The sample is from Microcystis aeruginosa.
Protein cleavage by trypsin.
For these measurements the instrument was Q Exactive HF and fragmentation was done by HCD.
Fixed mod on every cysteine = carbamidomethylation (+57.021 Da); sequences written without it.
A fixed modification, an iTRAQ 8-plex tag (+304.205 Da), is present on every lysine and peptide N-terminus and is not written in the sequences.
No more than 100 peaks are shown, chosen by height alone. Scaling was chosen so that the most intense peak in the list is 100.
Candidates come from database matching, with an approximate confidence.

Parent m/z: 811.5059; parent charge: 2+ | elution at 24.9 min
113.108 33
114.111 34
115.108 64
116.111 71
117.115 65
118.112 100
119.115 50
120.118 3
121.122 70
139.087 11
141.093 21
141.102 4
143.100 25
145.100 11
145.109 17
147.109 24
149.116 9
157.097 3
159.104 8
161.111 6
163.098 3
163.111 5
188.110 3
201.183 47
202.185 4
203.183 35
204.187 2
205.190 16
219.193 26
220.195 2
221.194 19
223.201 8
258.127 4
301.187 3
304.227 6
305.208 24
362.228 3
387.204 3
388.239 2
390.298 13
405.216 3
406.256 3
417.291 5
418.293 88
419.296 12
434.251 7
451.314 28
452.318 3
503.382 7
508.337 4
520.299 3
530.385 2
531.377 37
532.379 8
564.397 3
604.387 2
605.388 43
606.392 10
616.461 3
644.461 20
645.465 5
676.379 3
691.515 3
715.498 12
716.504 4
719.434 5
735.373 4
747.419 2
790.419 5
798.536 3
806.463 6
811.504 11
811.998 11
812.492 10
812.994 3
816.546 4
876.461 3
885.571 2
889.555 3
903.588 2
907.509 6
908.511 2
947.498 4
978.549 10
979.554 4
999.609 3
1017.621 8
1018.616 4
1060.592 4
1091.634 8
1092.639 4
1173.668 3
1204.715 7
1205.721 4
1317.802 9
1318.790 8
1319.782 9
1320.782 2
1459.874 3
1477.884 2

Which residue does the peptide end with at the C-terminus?
Residue: lysine (K).

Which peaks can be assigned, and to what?
ion	m/z
y1 +K	451.314
y2 +G	508.337
y3 +P	605.388
y4 +N	719.434
y5 +S	806.463
y6 +T	907.509
y7 +A	978.549
y8 +L	1091.634
y9 +I	1204.715
b1 +L	418.293
b2 +I	531.377
b3 +L	644.461
b4 +A	715.498
b5 +T	816.546
b7 +SN	1017.621
b5-H2O	798.536
b6-H2O	885.571
b7-H2O	999.609
a1	390.298
a2	503.382
a3	616.461
precursor++	811.504
reporter	113.108
reporter	114.111
reporter	115.108
reporter	116.111
reporter	117.115
reporter	118.112
reporter	119.115
reporter	120.118
reporter	121.122
b1 iso1	419.296
y1 iso1	452.318
b2 iso1	532.379
y3 iso1	606.392
b3 iso1	645.465
b4 iso1	716.504
y6 iso1	908.511
y7 iso1	979.554
b7 iso1	1018.616
y8 iso1	1092.639
y9 iso1	1205.721

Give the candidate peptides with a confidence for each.
1. LILATSNPGK, high, 99%

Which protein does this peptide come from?
dITP/XTP pyrophosphatase (MAE_08200, B0JQI3), residues 4 to 13.

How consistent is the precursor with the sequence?
Referenced to the computed m/z of 811.5085, the error is -3.2 ppm.